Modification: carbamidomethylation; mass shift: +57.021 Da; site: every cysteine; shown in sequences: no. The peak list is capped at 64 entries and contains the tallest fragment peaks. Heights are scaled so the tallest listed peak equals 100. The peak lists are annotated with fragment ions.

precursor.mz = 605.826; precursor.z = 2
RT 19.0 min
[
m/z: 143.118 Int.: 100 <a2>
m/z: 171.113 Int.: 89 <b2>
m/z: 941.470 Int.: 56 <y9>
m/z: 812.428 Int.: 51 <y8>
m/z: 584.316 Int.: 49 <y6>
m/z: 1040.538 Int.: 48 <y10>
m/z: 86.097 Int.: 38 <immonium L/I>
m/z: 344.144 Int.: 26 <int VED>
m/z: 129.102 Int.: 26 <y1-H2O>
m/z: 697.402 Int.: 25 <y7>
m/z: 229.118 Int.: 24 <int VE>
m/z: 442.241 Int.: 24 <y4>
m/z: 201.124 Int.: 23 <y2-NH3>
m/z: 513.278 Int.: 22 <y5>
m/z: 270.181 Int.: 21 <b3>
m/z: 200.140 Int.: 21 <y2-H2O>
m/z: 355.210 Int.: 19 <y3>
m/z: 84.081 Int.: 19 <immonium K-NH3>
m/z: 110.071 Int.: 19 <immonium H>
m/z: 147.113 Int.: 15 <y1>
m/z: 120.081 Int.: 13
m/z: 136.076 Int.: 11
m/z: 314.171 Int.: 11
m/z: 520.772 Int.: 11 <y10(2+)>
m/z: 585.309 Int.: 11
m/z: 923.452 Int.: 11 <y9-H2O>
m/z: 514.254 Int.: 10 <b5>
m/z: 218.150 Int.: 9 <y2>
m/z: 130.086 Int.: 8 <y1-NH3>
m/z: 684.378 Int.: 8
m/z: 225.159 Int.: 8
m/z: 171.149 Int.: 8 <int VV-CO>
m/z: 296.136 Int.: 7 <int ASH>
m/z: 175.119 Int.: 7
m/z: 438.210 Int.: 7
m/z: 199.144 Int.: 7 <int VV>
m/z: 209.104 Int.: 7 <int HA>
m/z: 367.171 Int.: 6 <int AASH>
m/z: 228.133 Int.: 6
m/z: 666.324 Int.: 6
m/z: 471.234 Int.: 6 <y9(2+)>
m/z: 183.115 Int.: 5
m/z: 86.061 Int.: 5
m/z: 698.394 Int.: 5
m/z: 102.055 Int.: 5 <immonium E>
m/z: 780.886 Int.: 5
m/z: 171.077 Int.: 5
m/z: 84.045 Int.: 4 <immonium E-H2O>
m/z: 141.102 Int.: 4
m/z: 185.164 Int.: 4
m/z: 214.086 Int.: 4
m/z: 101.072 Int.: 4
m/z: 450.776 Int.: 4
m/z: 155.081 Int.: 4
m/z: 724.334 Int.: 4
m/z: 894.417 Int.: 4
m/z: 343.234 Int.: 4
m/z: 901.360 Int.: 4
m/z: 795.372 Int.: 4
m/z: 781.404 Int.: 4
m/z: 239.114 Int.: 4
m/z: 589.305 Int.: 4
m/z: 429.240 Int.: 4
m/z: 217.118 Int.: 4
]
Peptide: AVVEDIAASHAK (confidence 99%)
Modifications: none | Theoretical neutral mass: 1209.6354 Da | Cleavages seen: 10 of 11 | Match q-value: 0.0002 | Protein: Protein translocase subunit SecA (secA, B0MH00) | Residues: 437-448 | Protein's organism: Anaerostipes caccae | Neutral mass: 1209.637 Da | Stretches of unproven order: A1-V2

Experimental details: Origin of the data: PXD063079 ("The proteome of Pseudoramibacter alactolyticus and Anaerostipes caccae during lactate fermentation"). The study's record names Anaerostipes caccae and Pseudoramibacter alactolyticus. Sample details: material: cells; time: mid-exponential phase. enzyme=trypsin. Peptides were fragmented with HCD and the spectra were recorded on Q Exactive.